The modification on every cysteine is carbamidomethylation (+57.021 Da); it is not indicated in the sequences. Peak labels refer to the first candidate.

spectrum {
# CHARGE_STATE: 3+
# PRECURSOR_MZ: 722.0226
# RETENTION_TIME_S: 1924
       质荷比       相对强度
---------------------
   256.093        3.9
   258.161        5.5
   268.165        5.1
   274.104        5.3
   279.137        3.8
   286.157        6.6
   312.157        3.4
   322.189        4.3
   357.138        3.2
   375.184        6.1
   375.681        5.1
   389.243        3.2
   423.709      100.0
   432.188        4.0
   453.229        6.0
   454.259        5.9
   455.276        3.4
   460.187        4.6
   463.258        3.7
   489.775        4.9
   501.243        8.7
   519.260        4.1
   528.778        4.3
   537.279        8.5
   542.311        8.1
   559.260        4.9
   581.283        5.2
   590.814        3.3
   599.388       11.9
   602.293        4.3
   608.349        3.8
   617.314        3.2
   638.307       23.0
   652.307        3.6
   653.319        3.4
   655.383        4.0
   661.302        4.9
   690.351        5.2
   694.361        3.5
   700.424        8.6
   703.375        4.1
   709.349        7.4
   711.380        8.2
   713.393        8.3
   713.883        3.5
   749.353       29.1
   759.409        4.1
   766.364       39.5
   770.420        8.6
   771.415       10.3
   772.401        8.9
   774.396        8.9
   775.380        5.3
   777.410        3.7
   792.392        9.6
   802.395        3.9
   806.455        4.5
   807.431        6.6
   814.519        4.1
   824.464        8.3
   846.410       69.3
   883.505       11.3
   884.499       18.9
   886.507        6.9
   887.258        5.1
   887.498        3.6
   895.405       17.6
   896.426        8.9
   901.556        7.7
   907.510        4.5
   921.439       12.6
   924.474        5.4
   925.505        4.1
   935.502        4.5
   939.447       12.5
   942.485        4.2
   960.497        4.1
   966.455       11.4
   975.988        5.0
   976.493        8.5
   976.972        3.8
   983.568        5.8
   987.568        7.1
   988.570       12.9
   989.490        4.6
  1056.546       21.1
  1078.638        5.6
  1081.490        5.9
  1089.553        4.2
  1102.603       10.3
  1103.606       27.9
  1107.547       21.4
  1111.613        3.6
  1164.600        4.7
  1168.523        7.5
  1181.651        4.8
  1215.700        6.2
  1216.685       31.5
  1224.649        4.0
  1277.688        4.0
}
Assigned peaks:
322.189 y2 +FR
453.229 y3 +M
581.283 y4 +Q
638.307 y5 +G
709.349 y6 +A
766.364 y7 +G
895.405 y8 +E
966.455 y9 +A
1081.490 y10 +D
1168.523 y11 +S
989.490 y19(2+)
286.157 b2 +WV
501.243 b4 +NT
711.380 b6 +PI
824.464 b7 +I
925.505 b8 +T
749.353 y7-NH3
775.380 y15-NH3(2+)
694.361 b6-NH3
806.455 b7-H2O
807.431 b7-NH3
907.510 b8-H2O
258.161 a2
256.093 int(ASD-H2O)
274.104 int(ASD)
Leading candidate: WVNTPIITASDAEGAGQMFR [almost certain, 99%]
Mods: none | From protein: Asparagine--tRNA ligase (asnS, Q1DA04) | Observed mass: 2163.046 Da | Termini: one end was not made by the enzyme | Order not shown by the fragments: N3-T4, P5-I6, F19-R20

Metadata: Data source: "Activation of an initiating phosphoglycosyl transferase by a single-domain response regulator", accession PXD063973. The biological material was derived from Myxococcus xanthus DK 1622. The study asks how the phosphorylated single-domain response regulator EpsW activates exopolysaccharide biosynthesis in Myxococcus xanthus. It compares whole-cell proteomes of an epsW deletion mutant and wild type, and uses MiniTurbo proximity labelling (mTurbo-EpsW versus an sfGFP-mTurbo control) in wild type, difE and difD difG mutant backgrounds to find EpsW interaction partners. Sample details: strain: DK1622 background; material: cells. Proteins were digested with trypsin. Fragmentation: HCD; instrument: Orbitrap Exploris 480.